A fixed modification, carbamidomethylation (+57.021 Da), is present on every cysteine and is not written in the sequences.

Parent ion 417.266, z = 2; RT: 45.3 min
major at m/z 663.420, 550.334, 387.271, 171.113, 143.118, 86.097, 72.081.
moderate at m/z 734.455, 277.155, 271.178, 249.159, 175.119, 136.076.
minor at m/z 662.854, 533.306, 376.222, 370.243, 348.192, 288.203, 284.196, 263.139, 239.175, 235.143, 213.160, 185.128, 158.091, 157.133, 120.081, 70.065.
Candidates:
* VALYVLR 99%
Calculated mass: 832.5171 Da
Cleavages seen: 6 of 6
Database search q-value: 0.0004
From protein: Homoserine kinase (SMACR_07850, A0A8S8ZLQ3)
Position in protein: 80-86
Taxon: Sordaria macrospora
Neutral mass: 832.517 Da
Residues the ladder does not order: none
Peaks accounted for: 175.119: y1, 288.203: y2, 387.271: y3, 550.334: y4, 663.420: y5, 734.455: y6, 171.113: b2, 284.196: b3, 158.091: y1-NH3, 271.178: y2-NH3, 370.243: y3-NH3, 533.306: y4-NH3, 143.118: a2, 157.133: int. AL-CO, 185.128: int. AL, 213.160: int. VL, 235.143: int. YV-CO, 249.159: int. LY-CO, 263.139: int. YV, 277.155: int. LY, 348.192: int. ALY, 376.222: int. LYV, 72.081: Imm-V, 86.097: Imm-L/I, 136.076: Imm-Y

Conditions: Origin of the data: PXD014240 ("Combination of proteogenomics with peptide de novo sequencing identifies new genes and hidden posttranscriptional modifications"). Source species: Sordaria macrospora. Conditions of this sample: strain: R19027 (wild type); genotype: wild type; genome: PRJNA391581; material: mycelium; time: 7 days; medium: BMM liquid medium; method: trypsin digestion, pH 8. Proteolysis: trypsin.